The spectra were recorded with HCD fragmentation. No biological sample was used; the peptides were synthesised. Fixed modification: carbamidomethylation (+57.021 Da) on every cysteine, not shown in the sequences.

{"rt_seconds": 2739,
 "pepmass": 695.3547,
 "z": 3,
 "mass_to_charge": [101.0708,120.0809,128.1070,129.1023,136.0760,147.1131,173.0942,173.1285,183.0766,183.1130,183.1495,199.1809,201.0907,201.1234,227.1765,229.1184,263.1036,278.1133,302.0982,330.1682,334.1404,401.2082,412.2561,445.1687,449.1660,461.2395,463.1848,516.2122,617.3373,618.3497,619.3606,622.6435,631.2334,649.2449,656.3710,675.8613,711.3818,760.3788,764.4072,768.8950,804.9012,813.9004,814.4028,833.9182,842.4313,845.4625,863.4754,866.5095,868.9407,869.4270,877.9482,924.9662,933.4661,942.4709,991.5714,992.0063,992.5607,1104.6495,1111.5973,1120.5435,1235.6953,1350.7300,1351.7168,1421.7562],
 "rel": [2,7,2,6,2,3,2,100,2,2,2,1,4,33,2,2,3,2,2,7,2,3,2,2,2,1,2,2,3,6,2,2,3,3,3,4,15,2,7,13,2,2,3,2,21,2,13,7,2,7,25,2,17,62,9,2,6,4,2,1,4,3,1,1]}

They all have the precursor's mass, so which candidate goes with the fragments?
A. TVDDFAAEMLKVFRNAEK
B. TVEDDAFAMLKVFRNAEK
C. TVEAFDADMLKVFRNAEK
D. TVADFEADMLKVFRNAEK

C; TVEAFDADMLKVFRNAEK.

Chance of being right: 99%
Marked peaks: F immonium 120.08 | y1-H2O 129.10 | y1 147.11 | a2 173.13 | b2-H2O 183.11 | b2 201.12 | internal VE 229.12 | internal FD 263.10 | internal DAD 302.10 | b3 330.17 | internal AFD 334.14 | b4 401.21 | internal FDAD 449.17 | y4 461.24 | internal EAFD 463.18 | y5 617.34 | y10++ 618.35 | y11++ 675.86 | y12++ 711.38 | y13-NH3++ 760.38 | y6 764.41 | y13++ 768.90 | y14-NH3++ 833.92 | y14++ 842.43 | y7-H2O 845.46 | y7 863.48 | y15-H2O++ 868.94 | b15++ 869.43 | y15++ 877.95 | y16-H2O++ 933.47 | y16++ 942.47 | y8 991.57 | y17++ 992.01 | y9 1104.65 | y10 1235.70 | y11 1350.73 | y12 1421.76